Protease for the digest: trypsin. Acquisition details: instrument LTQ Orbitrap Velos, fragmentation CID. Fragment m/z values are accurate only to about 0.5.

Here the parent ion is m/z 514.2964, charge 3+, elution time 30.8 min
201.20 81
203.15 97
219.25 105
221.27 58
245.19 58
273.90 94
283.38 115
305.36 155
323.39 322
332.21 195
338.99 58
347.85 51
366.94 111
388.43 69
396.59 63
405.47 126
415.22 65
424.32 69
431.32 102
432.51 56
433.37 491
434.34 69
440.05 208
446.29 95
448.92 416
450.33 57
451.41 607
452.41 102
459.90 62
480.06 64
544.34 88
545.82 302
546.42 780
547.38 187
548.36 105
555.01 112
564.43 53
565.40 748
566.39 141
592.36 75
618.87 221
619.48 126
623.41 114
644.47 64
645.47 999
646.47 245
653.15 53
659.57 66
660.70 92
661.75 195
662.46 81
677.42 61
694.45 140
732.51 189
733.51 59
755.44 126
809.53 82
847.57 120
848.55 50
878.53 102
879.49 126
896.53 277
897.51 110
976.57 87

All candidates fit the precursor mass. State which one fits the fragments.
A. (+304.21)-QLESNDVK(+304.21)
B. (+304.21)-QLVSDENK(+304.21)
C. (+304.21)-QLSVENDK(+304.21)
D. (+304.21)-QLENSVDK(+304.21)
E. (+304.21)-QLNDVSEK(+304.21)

Option B. b and y ions matched in the spectrum: 4 for A, 16 for B, 9 for C, 6 for D and 5 for E.

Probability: 0.99
Peaks accounted for:
ion	m/z
y2^2	283.38
b3^2	323.39
y3^2	347.85
b4^2	366.94
y4^2	405.47
b5^2	424.32
b1	433.37
y5^2	448.92
y1	451.41
y1 13C	452.41
b7^2	545.82
b2	546.42
y7^2	555.01
y2	565.40
y2 13C	566.39
b3	645.47
b3 13C	646.47
y3-NH3	677.42
y3	694.45
b4	732.51
b4 13C	733.51
y4	809.53
b5	847.57
b5 13C	848.55
y5-H2O	878.53
y5-NH3	879.49
y5	896.53
y5 13C	897.51
b6	976.57